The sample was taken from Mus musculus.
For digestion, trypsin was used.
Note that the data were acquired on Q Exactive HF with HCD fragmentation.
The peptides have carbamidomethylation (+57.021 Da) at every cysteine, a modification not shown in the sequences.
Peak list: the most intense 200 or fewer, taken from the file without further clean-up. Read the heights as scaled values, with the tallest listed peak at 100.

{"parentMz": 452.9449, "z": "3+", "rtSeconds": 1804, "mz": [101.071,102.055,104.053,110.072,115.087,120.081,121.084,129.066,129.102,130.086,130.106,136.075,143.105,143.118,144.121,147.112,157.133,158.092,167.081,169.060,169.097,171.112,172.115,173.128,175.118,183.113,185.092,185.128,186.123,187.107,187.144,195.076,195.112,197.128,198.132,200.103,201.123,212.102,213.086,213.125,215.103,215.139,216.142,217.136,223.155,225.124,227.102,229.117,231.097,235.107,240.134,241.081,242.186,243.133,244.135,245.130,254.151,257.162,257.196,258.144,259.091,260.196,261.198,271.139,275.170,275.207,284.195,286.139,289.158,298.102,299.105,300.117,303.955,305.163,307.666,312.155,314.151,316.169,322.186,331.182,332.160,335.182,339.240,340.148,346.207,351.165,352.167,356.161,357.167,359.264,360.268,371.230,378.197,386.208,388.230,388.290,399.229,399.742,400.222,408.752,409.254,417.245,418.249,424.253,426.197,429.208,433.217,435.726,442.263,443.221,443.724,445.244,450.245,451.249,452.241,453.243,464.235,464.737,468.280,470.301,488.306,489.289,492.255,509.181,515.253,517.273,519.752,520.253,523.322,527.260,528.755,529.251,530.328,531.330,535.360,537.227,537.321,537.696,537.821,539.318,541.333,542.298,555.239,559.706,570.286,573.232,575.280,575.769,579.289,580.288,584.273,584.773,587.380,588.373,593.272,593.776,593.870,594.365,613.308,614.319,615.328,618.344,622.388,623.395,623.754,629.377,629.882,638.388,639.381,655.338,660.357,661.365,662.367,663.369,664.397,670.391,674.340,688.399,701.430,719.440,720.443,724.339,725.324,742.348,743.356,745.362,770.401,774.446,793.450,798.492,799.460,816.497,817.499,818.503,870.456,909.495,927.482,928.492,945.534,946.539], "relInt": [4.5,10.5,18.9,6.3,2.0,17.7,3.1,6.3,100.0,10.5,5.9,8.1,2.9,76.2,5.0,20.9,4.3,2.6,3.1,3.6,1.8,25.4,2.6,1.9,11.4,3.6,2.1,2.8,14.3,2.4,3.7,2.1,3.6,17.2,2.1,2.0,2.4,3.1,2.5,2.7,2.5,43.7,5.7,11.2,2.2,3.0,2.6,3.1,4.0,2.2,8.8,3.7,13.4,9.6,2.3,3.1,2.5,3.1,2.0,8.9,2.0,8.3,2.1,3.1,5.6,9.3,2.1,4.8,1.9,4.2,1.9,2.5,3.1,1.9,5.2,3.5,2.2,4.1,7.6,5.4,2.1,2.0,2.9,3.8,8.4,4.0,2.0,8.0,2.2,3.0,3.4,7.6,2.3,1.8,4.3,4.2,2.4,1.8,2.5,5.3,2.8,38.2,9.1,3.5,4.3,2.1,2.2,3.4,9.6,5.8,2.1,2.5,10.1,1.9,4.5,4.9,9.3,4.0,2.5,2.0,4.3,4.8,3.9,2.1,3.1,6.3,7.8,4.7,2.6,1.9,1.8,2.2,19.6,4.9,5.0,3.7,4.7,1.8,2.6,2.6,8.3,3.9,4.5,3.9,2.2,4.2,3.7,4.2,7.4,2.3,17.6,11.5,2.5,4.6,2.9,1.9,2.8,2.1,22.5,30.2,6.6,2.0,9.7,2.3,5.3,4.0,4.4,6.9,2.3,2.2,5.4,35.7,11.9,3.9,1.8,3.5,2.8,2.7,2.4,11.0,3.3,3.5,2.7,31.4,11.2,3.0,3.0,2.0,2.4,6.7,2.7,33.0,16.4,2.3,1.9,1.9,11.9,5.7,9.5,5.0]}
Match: VALKEPPSFIKK
Certainty: 99%
Mods: none; Share of listed intensity explained: 36%; Backbone bonds with an ion: 11 of 11; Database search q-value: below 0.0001; Organism: Mus musculus; Residues whose order the peaks leave open: none
Annotated peaks: {"129.102": "y1-H2O", "143.118": "a2", "816.497": "y7", "171.112": "b2", "147.112": "y1", "120.081": "imm F", "817.499": "y7 isotope", "719.440": "y6", "102.055": "imm E", "130.086": "y1-NH3", "622.388": "y5", "442.263": "internal ALKE", "945.534": "y8", "275.207": "y2", "541.333": "b5", "371.230": "internal LKE", "638.388": "b6", "798.492": "y7-H2O", "130.106": "y1-H2O isotope", "408.752": "y7^2", "946.539": "y8 isotope", "144.121": "a2 isotope", "535.360": "y4", "537.321": "y9^2", "629.882": "y11^2 isotope", "388.290": "y3", "629.377": "y11^2", "542.298": "internal PPSFI", "670.391": "internal PPSFIK", "720.443": "y6 isotope", "121.084": "imm F isotope", "409.254": "y7^2 isotope", "593.870": "y10^2", "799.460": "y7-NH3", "523.322": "b5-H2O", "172.115": "b2 isotope", "537.821": "y9^2 isotope", "468.280": "internal LKEP", "445.244": "internal PSFI", "701.430": "y6-H2O", "623.395": "y5 isotope", "818.503": "y7 2nd isotope", "314.151": "internal PSF-H2O", "332.160": "internal PSF", "284.195": "b3", "257.196": "y2-H2O", "399.742": "y7-H2O^2"}
Probable co-eluting peptide: GLEEGKEYQFR/3 at m/z 452.56, with y1 175.118, y2 322.186, y3 450.245, y4 613.308, y5 742.348, b7 743.356